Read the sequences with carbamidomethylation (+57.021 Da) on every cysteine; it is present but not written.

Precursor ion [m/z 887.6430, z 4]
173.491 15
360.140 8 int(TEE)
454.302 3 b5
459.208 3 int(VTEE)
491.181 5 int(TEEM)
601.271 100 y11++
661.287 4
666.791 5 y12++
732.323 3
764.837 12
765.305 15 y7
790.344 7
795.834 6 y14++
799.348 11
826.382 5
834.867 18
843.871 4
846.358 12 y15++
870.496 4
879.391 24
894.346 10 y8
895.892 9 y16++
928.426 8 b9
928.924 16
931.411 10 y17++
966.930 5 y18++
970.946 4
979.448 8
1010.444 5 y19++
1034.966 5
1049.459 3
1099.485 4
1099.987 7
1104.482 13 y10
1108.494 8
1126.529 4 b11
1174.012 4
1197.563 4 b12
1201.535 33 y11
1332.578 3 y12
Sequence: LGLGIDEDDPTADDTSAAVTEEMPPLEGDDDTSR
Certainty: highly likely, 90%
Could also be: none found
Modifications: none
Calculated monoisotopic mass: 3546.5315 Da
Precursor mass error: +3.2 ppm
Explained intensity: 61%
Bonds covered: 15 of 33
From protein: Heat shock protein HSP 90-alpha (HSP90AA1, P07900)
Protein positions: 694-727
Taxon: Homo sapiens
Neutral mass: 3546.543 Da

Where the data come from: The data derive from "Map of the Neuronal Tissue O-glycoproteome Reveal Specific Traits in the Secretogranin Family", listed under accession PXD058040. Source organism: Homo sapiens. Sample conditions: strain: SH-SY5Y; material: conditioned culture medium (secretome); genotype: wild type; medium: serum-free RPMI. Digested with trypsin. Acquisition: HCD on Orbitrap Fusion.